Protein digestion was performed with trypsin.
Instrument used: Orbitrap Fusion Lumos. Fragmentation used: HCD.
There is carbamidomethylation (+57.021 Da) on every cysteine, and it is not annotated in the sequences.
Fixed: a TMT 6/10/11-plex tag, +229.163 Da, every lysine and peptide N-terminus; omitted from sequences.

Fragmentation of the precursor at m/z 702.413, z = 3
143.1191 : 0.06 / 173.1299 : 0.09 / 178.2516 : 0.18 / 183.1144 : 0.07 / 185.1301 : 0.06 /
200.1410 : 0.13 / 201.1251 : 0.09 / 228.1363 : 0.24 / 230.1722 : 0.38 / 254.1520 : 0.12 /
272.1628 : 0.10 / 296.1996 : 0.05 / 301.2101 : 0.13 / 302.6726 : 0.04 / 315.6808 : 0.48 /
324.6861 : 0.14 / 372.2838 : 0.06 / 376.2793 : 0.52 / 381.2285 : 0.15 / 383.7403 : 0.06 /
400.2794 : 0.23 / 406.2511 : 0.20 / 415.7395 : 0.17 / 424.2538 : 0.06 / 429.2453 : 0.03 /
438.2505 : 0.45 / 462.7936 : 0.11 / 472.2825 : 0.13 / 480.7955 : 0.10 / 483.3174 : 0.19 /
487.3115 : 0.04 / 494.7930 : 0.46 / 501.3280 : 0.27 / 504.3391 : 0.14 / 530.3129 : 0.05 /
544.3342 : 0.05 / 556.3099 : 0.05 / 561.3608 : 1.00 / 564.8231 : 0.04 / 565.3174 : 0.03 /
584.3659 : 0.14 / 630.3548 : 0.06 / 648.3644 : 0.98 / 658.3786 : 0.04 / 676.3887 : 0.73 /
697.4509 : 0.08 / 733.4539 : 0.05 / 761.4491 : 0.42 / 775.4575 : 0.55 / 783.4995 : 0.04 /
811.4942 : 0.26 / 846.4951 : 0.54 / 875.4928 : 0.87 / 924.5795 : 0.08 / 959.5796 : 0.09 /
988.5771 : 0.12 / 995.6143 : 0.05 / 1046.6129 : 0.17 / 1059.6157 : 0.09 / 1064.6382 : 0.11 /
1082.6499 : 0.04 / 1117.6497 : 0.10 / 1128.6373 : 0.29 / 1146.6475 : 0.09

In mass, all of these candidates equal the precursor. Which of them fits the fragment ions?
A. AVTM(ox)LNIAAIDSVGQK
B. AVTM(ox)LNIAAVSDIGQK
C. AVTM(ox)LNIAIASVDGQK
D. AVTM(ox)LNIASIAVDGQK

Answer: D
Totals of matched b and y ions: 13 for A, 13 for B, 15 for C and 18 for D.

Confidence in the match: very strong
Identified fragments: internal VT-CO = 173.1299, internal VT-H2O = 183.1144, internal IA = 185.1301, internal LN-CO = 200.1410, internal VT = 201.1251, internal LN = 228.1363, whole tag = 230.1722, internal IAS-H2O = 254.1520, internal IAS = 272.1628, b1 = 301.2101, a2 = 372.2838, y1 = 376.2793, b2 = 400.2794, b3-H2O = 483.3174, y2-NH3 = 487.3115, b3 = 501.3280, y2 = 504.3391, y3-NH3 = 544.3342, y3 = 561.3608, b4-CH4SO = 584.3659, b4-H2O = 630.3548, b4 = 648.3644, y4-H2O = 658.3786, y4 = 676.3887, b5-CH4SO = 697.4509, a5 = 733.4539, b5 = 761.4491, y5 = 775.4575, b6-CH4SO = 811.4942, y6 = 846.4951, b6 = 875.4928, b7-CH4SO = 924.5795, y7 = 959.5796, b7 = 988.5771, b8-CH4SO = 995.6143, y8 = 1046.6129, b8 = 1059.6157, b9-CH4SO = 1082.6499, y9 = 1117.6497, b9-H2O = 1128.6373, b9 = 1146.6475